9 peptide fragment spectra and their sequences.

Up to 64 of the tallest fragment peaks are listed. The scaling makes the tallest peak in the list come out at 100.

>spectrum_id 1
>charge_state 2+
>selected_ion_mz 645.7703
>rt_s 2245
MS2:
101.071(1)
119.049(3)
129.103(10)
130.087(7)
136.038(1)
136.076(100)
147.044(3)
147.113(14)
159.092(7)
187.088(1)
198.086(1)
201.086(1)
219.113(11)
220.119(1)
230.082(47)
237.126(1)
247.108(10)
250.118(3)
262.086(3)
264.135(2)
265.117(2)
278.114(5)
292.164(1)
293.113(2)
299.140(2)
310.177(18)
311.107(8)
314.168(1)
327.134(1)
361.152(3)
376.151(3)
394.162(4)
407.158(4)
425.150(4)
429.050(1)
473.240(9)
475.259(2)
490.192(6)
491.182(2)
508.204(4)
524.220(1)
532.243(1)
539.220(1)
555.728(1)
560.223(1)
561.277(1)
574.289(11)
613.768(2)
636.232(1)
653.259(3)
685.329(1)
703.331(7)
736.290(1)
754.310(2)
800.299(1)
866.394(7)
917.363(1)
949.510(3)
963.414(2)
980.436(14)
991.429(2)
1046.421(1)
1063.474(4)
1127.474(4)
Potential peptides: {"YM(ox)NYETYYK": "confident, 99%"}
Chemical formula: C60H79N11O19S; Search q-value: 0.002; Protein match: Merozoite surface protein MSA180 (PF3D7_1014100, Q8IJQ4)
Assignments:
m/z 136.076: imm. Y
m/z 310.177: y2
m/z 980.436: y7
m/z 147.113: y1
m/z 574.289: y4
m/z 129.103: y1-H2O
m/z 247.108: b2-CH4SO
m/z 473.240: y3
m/z 311.107: b2
m/z 703.331: y5
m/z 130.087: y1-NH3
m/z 866.394: y6
m/z 278.114: int. NY
m/z 1063.474: y8-CH4SO
m/z 425.150: b3
m/z 394.162: int. YET
m/z 1127.474: y8
m/z 407.158: int. NYE
m/z 508.204: int. NYET
m/z 250.118: int. NY-CO
m/z 262.086: int. M(ox)N
m/z 376.151: int. YET-H2O
m/z 653.259: b5-CH4SO
m/z 361.152: b3-CH4SO
m/z 963.414: y7-NH3
m/z 754.310: b6-CH4SO
m/z 265.117: int. TY
m/z 299.140: int. YY-CO
m/z 293.113: int. YE
m/z 917.363: b7-CH4SO
m/z 800.299: b6-H2O
m/z 237.126: int. TY-CO
m/z 292.164: y2-H2O
m/z 555.728: y8-NH3^2
m/z 327.134: int. YY

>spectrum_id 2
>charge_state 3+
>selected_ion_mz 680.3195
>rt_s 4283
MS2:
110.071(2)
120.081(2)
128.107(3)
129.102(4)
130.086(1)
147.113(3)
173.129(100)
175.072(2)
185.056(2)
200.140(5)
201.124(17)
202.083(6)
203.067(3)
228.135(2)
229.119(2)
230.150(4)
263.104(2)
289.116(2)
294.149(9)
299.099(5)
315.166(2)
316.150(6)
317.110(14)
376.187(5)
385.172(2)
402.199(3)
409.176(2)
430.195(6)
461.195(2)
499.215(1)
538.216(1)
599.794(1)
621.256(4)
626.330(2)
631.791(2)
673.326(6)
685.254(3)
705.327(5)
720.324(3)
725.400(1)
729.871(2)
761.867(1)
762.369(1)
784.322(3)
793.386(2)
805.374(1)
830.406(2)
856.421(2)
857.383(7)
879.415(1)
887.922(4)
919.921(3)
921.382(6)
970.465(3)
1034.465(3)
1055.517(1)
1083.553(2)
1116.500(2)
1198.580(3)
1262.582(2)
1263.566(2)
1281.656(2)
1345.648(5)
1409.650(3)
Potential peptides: {"SIDSNIFDLLHVM(ox)EDM(ox)K": "confident, 99%"}
Chemical formula: C87H139N21O31S2; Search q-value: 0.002; Protein match: Merozoite surface protein MSA180 (PF3D7_1014100, Q8IJQ4)
Assignments:
m/z 173.129: a2
m/z 201.124: b2
m/z 317.110: int. DSN
m/z 294.149: y2
m/z 857.383: y7-CH4SO
m/z 430.195: int. IDSN
m/z 316.150: b3
m/z 673.326: y11-CH4SO^2
m/z 202.083: int. SN
m/z 921.382: y7
m/z 705.327: y11^2
m/z 299.099: int. DSN-H2O
m/z 376.187: int. IFD
m/z 1345.648: y11-CH4SO
m/z 200.140: int. NI-CO
m/z 129.102: y1-H2O
m/z 621.256: y5-CH4SO
m/z 230.150: y2-CH4SO
m/z 887.922: y15-CH4SO^2
m/z 970.465: y8-CH4SO
m/z 720.324: y6-CH4SO
m/z 1409.650: y11
m/z 203.067: int. DS
m/z 1198.580: y10-CH4SO
m/z 147.113: y1
m/z 784.322: y6
m/z 685.254: y5
m/z 1034.465: y8
m/z 919.921: y15^2
m/z 385.172: b4-H2O
m/z 1262.582: y10
m/z 110.071: imm. H
m/z 228.135: int. NI
m/z 120.081: imm. F
m/z 229.119: int. ID
m/z 729.871: y12-CH4SO^2
m/z 175.072: int. DS-CO
m/z 1083.553: y9-CH4SO
m/z 315.166: int. SNI
m/z 263.104: int. FD
m/z 409.176: y3
m/z 631.791: y10^2
m/z 461.195: y7^2
m/z 185.056: int. DS-H2O
m/z 130.086: y1-NH3
m/z 762.369: y12^2 iso1
m/z 599.794: y10-CH4SO^2
m/z 761.867: y12^2
m/z 538.216: y4
m/z 499.215: b5-H2O

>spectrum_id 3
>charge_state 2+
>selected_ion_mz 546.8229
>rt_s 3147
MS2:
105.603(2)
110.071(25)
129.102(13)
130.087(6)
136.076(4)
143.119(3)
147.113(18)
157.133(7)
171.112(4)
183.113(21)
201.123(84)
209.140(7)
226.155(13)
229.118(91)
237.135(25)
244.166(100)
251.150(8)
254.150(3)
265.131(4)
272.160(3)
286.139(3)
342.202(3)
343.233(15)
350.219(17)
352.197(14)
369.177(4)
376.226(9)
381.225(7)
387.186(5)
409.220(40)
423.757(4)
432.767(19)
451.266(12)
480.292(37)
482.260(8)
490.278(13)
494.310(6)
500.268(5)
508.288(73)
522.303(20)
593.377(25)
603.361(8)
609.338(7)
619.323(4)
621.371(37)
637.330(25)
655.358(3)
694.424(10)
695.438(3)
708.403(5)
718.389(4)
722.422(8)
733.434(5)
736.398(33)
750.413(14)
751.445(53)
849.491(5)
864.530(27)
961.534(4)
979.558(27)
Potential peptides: {"LDLGTIHVPK": "confident, 99%"}
Chemical formula: C50H85N13O14; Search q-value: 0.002; Protein match: Serine-repeat antigen protein 6 (SERA6, Q9TY96)
Assignments:
m/z 244.166: y2
m/z 229.118: b2
m/z 201.123: a2
m/z 751.445: y7
m/z 409.220: int. GTIH
m/z 480.292: y4
m/z 864.530: y8
m/z 979.558: y9
m/z 237.135: int. HV
m/z 110.071: imm. H
m/z 593.377: y5
m/z 432.767: y8^2
m/z 147.113: y1
m/z 350.219: int. IHV
m/z 343.233: y3
m/z 352.197: int. TIH
m/z 750.413: b7
m/z 490.278: y9^2
m/z 226.155: y2-H2O
m/z 129.102: y1-H2O
m/z 451.266: int. TIHV
m/z 694.424: y6
m/z 376.226: y7^2
m/z 251.150: int. IH
m/z 722.422: a7
m/z 482.260: b5-H2O
m/z 209.140: int. HV-CO
m/z 130.087: y1-NH3
m/z 500.268: b5
m/z 387.186: int. DLGT
m/z 733.434: y7-H2O
m/z 171.112: int. LG
m/z 286.139: int. DLG
m/z 272.160: int. LGT
m/z 143.119: int. LG-CO
m/z 342.202: b3
m/z 254.150: int. LGT-H2O

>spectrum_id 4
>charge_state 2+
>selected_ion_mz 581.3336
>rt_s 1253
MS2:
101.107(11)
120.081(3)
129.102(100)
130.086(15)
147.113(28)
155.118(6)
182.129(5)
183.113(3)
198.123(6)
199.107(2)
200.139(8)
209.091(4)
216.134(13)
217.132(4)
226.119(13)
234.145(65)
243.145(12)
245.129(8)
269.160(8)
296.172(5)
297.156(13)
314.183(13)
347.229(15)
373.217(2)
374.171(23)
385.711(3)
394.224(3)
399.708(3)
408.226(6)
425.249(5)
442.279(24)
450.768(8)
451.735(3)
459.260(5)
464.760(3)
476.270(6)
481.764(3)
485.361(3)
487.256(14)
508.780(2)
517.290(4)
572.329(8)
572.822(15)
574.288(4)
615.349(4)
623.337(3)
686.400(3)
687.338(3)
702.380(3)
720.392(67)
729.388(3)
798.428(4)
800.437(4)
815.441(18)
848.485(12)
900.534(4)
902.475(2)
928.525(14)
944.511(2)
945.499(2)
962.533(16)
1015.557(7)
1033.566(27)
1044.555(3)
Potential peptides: {"KANKPFEISK": "confident, 99%"}
Chemical formula: C53H88N14O15; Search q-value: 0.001; Protein match: Serine-repeat antigen protein 6 (SERA6, Q9TY96)
Assignments:
m/z 129.102: y1-H2O
m/z 720.392: y6
m/z 234.145: y2
m/z 147.113: y1
m/z 1033.566: y9
m/z 442.279: b4
m/z 374.171: int. PFE
m/z 815.441: b7
m/z 962.533: y8
m/z 130.086: y1-NH3
m/z 572.822: prec-NH3^2
m/z 347.229: y3
m/z 928.525: b8
m/z 487.256: int. PFEI
m/z 216.134: y2-H2O
m/z 314.183: b3
m/z 297.156: b3-NH3
m/z 243.145: int. NK
m/z 848.485: y7
m/z 101.107: a1
m/z 245.129: int. PF
m/z 200.139: b2
m/z 572.329: prec-H2O^2
m/z 1015.557: b9
m/z 476.270: y4
m/z 408.226: b7^2
m/z 425.249: b4-NH3
m/z 296.172: b3-H2O
m/z 182.129: b2-H2O
m/z 517.290: y9^2
m/z 574.288: int. PFEIS
m/z 217.132: int. PF-CO
m/z 900.534: a8
m/z 183.113: b2-NH3
m/z 702.380: y6-H2O
m/z 623.337: y5
m/z 464.760: b8^2
m/z 481.764: y8^2
m/z 399.708: b7-NH3^2
m/z 120.081: imm. F
m/z 686.400: b6
m/z 944.511: y8-H2O
m/z 945.499: y8-NH3
m/z 508.780: y9-NH3^2

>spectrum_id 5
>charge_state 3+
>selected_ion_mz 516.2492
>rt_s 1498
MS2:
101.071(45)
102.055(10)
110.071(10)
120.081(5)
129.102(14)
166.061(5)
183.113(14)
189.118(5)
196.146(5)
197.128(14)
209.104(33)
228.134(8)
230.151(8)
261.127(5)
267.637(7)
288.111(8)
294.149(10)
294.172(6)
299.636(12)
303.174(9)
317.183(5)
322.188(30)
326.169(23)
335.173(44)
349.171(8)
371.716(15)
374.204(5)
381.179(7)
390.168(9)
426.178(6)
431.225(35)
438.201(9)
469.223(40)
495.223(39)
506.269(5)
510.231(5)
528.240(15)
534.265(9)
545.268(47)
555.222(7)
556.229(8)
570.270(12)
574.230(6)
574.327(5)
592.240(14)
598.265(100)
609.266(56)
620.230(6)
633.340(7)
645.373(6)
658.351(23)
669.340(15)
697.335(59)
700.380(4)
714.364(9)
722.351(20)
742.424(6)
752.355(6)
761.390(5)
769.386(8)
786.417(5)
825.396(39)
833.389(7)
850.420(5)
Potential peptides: {"AHIM(ox)EVQINGGSM(ox)K": "confident, 99%"}
Chemical formula: C63H107N19O22S2; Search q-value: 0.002; Protein match: 60S ribosomal protein L3 (PF3D7_1027800, Q8IJC6)
Assignments:
m/z 598.265: b5
m/z 697.335: b6
m/z 609.266: y6
m/z 545.268: y6-CH4SO
m/z 101.071: imm. Q
m/z 469.223: b4
m/z 495.223: y5
m/z 825.396: b7
m/z 431.225: y5-CH4SO
m/z 209.104: b2
m/z 322.188: b3
m/z 658.351: y7-CH4SO
m/z 722.351: y7
m/z 669.340: a6
m/z 592.240: y6-NH3
m/z 129.102: y1-H2O
m/z 570.270: a5
m/z 299.636: b5^2
m/z 110.071: imm. H
m/z 294.149: y2
m/z 102.055: imm. E
m/z 390.168: int. IM(ox)E
m/z 438.201: y4
m/z 534.265: b5-CH4SO
m/z 228.134: int. VQ
m/z 349.171: b6^2
m/z 230.151: y2-CH4SO
m/z 833.389: y8-NH3
m/z 381.179: y3
m/z 633.340: b6-CH4SO
m/z 261.127: int. IM(ox)
m/z 317.183: y3-CH4SO
m/z 786.417: y8-CH4SO
m/z 374.204: y4-CH4SO

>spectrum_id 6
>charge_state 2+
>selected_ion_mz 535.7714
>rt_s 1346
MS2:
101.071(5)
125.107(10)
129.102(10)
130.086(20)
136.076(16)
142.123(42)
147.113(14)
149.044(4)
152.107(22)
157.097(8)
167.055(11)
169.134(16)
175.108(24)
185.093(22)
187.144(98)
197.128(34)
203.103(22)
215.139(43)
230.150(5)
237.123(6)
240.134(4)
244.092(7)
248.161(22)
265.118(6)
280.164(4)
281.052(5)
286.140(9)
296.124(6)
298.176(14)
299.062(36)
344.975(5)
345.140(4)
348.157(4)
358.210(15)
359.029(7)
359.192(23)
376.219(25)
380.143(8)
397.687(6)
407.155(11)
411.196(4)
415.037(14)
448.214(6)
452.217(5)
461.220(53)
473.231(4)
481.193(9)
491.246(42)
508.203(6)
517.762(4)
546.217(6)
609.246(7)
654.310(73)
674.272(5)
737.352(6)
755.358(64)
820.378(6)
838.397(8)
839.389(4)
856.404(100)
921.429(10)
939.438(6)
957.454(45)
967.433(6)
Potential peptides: {"LTTTYDQTK": "confident, 99%"}
Chemical formula: C46H75N11O18; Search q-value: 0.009; Protein match: Ring-exported protein 1 (PF3D7_0935900, Q8I2G1)
Assignments:
m/z 856.404: y7
m/z 187.144: a2
m/z 654.310: y5
m/z 755.358: y6
m/z 957.454: y8
m/z 215.139: b2
m/z 491.246: y4
m/z 197.128: b2-H2O
m/z 376.219: y3
m/z 175.108: int. TT-CO
m/z 359.192: y3-NH3
m/z 185.093: int. TT-H2O
m/z 203.103: int. TT
m/z 248.161: y2
m/z 130.086: y1-NH3
m/z 136.076: imm. Y
m/z 358.210: y3-H2O
m/z 298.176: b3-H2O
m/z 147.113: y1
m/z 407.155: int. YDQ
m/z 129.102: y1-H2O
m/z 481.193: int. TTYD
m/z 838.397: y7-H2O
m/z 380.143: int. TYD
m/z 244.092: int. DQ
m/z 237.123: y4-H2O^2
m/z 508.203: int. TYDQ
m/z 939.438: y8-H2O
m/z 737.352: y6-H2O
m/z 265.118: int. TY
m/z 101.071: imm. Q
m/z 230.150: y2-H2O
m/z 345.140: int. DQT
m/z 473.231: y4-H2O

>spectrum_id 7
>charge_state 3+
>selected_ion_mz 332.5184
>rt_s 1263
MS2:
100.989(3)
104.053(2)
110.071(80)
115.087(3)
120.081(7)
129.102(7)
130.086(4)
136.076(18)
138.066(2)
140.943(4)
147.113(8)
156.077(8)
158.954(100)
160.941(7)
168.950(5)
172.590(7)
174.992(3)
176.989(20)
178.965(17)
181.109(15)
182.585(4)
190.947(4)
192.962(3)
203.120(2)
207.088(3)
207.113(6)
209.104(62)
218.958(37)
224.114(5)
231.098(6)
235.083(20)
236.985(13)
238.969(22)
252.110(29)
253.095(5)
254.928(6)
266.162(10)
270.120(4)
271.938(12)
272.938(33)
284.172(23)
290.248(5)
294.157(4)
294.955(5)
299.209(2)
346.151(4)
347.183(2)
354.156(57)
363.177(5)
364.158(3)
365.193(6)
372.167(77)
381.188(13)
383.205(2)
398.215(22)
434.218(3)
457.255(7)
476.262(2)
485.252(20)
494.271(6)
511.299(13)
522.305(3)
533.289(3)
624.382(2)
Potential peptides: {"HAYLLNHK": "confident, 99%"}
Chemical formula: C46H70N14O11; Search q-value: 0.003
Assignments:
m/z 110.071: imm. H
m/z 372.167: b3
m/z 209.104: b2
m/z 354.156: b3-H2O
m/z 252.110: int. NH
m/z 284.172: y2
m/z 398.215: y3
m/z 485.252: b4
m/z 136.076: imm. Y
m/z 181.109: a2
m/z 381.188: y3-NH3
m/z 511.299: y4
m/z 266.162: y2-H2O
m/z 147.113: y1
m/z 129.102: y1-H2O
m/z 457.255: a4
m/z 365.193: int. LNH
m/z 494.271: y4-NH3
m/z 224.114: int. NH-CO
m/z 130.086: y1-NH3
m/z 624.382: y5

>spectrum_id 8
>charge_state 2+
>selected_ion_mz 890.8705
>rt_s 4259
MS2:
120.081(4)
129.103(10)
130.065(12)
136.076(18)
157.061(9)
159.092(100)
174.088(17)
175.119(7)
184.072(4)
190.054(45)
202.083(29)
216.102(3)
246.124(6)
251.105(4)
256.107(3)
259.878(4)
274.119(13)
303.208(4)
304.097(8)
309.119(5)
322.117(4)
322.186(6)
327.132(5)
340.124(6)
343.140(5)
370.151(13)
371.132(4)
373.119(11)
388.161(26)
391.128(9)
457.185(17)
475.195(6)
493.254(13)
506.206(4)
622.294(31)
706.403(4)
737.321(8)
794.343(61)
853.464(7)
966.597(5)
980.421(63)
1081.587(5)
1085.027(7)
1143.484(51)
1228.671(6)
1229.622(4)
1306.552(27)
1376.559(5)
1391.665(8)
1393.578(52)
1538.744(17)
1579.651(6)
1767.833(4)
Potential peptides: {"NSWSYYWGDEGNFR": "confident, 99%"}
Chemical formula: C82H101N21O25; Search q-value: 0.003; Protein match: Serine-repeat antigen protein 6 (SERA6, Q9TY96)
Assignments:
m/z 159.092: imm. W
m/z 980.421: y8
m/z 794.343: y7
m/z 1393.578: y11
m/z 1143.484: y9
m/z 622.294: y5
m/z 202.083: b2
m/z 1306.552: y10
m/z 388.161: b3
m/z 136.076: imm. Y
m/z 457.185: b4-H2O
m/z 174.088: a2
m/z 370.151: b3-H2O
m/z 274.119: int. SW
m/z 493.254: y4
m/z 737.321: y6
m/z 175.119: y1
m/z 1579.651: y12
m/z 475.195: b4
m/z 246.124: int. SW-CO
m/z 322.186: y2
m/z 1376.559: y11-NH3
m/z 327.132: int. YY
m/z 371.132: b3-NH3
m/z 184.072: b2-H2O
m/z 120.081: imm. F
m/z 251.105: int. SY
m/z 256.107: int. SW-H2O

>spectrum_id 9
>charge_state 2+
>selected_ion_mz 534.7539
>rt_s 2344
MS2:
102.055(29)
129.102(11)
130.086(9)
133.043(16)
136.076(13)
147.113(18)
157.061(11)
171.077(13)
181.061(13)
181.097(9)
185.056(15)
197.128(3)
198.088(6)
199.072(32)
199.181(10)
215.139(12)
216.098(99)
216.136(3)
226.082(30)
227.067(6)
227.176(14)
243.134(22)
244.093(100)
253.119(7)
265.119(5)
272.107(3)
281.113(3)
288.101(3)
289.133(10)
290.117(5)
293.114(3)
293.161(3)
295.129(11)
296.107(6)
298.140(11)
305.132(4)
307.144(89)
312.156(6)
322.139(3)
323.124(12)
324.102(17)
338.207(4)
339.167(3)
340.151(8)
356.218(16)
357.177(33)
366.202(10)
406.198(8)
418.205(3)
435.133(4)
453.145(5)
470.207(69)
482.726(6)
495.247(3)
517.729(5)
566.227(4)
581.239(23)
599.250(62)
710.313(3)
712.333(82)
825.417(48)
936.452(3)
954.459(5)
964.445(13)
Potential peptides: {"NELLEYC(cam)K": "confident, 99%"}
Chemical formula: C46H73N11O16S; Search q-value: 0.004; Protein match: Serine-repeat antigen protein 6 (SERA6, Q9TY96)
Assignments:
m/z 244.093: b2
m/z 216.098: a2
m/z 307.144: y2
m/z 712.333: y5
m/z 470.207: y3
m/z 599.250: y4
m/z 825.417: y6
m/z 357.177: b3
m/z 226.082: b2-H2O
m/z 102.055: imm. E
m/z 581.239: y4-H2O
m/z 243.134: int. EL
m/z 147.113: y1
m/z 324.102: int. YC(cam)
m/z 356.218: int. ELL
m/z 133.043: imm. C(cam)
m/z 227.176: int. LL
m/z 136.076: imm. Y
m/z 215.139: int. EL-CO
m/z 129.102: y1-H2O
m/z 199.181: int. LL-CO
m/z 289.133: y2-H2O
m/z 130.086: y1-NH3
m/z 340.151: b3-NH3
m/z 406.198: int. LEY
m/z 296.107: int. YC(cam)-CO
m/z 227.067: b2-NH3
m/z 453.145: int. EYC(cam)
m/z 954.459: y7
m/z 265.119: int. EY-CO
m/z 290.117: y2-NH3
m/z 338.207: int. ELL-H2O
m/z 566.227: int. LEYC(cam)
m/z 435.133: int. EYC(cam)-H2O
m/z 339.167: b3-H2O
m/z 293.114: int. EY
m/z 936.452: y7-H2O

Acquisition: Sample organism: Plasmodium falciparum 3D7. Proteins were cut into peptides with trypsin. Spectra were recorded on Orbitrap Fusion Lumos using HCD fragmentation.